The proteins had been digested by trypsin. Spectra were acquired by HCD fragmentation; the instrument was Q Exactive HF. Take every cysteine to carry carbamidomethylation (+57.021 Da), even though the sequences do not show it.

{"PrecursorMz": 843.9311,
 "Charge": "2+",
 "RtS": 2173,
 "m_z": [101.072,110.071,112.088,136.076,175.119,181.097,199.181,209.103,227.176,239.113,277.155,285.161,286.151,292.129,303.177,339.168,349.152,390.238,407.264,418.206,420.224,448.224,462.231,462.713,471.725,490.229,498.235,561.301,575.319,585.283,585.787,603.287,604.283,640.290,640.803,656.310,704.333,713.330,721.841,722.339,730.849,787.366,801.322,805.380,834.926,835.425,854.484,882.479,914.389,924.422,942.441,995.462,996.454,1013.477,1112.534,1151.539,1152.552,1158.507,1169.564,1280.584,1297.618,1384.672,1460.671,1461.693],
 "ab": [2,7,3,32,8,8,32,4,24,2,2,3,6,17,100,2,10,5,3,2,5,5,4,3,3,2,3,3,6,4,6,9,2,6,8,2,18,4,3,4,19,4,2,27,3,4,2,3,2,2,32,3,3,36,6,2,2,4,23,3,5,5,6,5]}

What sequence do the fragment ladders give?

With a charge of 2+, the precursor at m/z 843.9311 amounts to 1685.848 Da as a neutral molecule.

From a start of water plus a proton (19.018), the y ions read from the C-terminal end:
y1 175.119: +156.101 = R
y2 303.177: +128.058 = Q
y3 418.206: +115.029 = D
y(n) 603.287: +185.081 = a gap, perhaps A + N, or G + Q
y(n) 704.333: +101.046 = T
y(n) 805.380: +101.047 = T
y(n) 942.441: +137.061 = H
y(n) 1013.477: +71.036 = A
y(n) 1112.534: +99.057 = V
y(n) 1169.564: +57.030 = G
y(n) 1297.618: +128.054 = Q
y(n) 1460.671: +163.053 = Y
Taking the last y ion from MH+ leaves 226.18 = maybe L/I + L/I

In the b series, reading runs from the N-terminus and begins at a proton (1.007):
b2 227.176: +226.169 = maybe L/I + L/I
b3 390.238: +163.062 = Y
b5 575.319: +185.081 = a gap, perhaps A + N, or G + Q
b(n) 882.479: +307.160 = residues left unassigned
b(n) 1384.672: +502.193 = residues left unassigned
MH+ minus water minus the last b ion: 284.17 = a gap, perhaps Q + R

These singly charged ions give only part of the sequence: {226.169}YQGVAHTT{185.081}DQR.

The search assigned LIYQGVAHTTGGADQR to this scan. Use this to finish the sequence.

226.169 Da is LI, whose residues add up to 226.168.
185.081 Da is GGA, whose residues add up to 185.080.
Peptide mass: 1685.849 Da (calculated).

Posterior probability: 99%
Assigned peaks: [(303.177, "y2"), (1013.477, "y10"), (199.181, "a2"), (942.441, "y9"), (136.076, "imm(Y)"), (805.380, "y8"), (227.176, "b2"), (1169.564, "y12"), (730.849, "y14(2+)"), (704.333, "y7"), (292.129, "int. YQ"), (349.152, "int. YQG"), (603.287, "y6"), (175.119, "y1"), (640.803, "y13-17(2+)"), (110.071, "imm(H)"), (1112.534, "y11"), (1460.671, "y14"), (575.319, "b5"), (286.151, "y2-17"), (390.238, "b3"), (1297.618, "y13"), (1384.672, "b14"), (722.339, "y14-17(2+)"), (835.425, "precursor-17(2+)"), (209.103, "int. AH"), (787.366, "y8-18"), (585.283, "y12(2+)"), (462.231, "int. IYQG"), (996.454, "y10-17"), (882.479, "b8"), (471.725, "y9(2+)"), (462.713, "y9-18(2+)"), (721.841, "y14-18(2+)"), (498.235, "y10-18(2+)"), (112.088, "imm(R-17)"), (1280.584, "y13-17"), (834.926, "precursor-18(2+)"), (995.462, "y10-18"), (277.155, "int. IY"), (854.484, "a8"), (924.422, "y9-18"), (1152.552, "y12-17"), (418.206, "y3"), (101.072, "imm(Q)"), (239.113, "int. HT")]